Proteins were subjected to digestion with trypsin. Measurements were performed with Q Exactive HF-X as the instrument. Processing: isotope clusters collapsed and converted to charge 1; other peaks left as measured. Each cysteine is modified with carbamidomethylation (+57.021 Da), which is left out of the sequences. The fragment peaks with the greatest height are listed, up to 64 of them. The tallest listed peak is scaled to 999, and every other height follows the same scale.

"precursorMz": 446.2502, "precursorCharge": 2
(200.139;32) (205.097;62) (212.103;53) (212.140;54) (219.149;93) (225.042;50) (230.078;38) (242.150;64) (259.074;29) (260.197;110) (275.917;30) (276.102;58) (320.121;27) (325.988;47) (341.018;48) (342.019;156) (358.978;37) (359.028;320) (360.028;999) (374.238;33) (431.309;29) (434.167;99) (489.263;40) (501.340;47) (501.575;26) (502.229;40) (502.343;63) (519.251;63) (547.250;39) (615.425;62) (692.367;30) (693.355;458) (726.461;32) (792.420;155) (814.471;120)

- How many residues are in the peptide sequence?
  It contains 8 residues.

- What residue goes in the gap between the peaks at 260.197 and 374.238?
  Spacing 114.041 -> asparagine (N), residue mass 114.043.

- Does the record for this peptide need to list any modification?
  Modifications to report: none.

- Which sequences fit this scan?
  VVGFDNIK - 0.98

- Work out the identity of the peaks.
  * 260.197 = y2
* 320.121 = internal-GFD
* 374.238 = y3
* 434.167 = internal-GFDN
* 489.263 = y4
* 693.355 = y6
* 792.420 = y7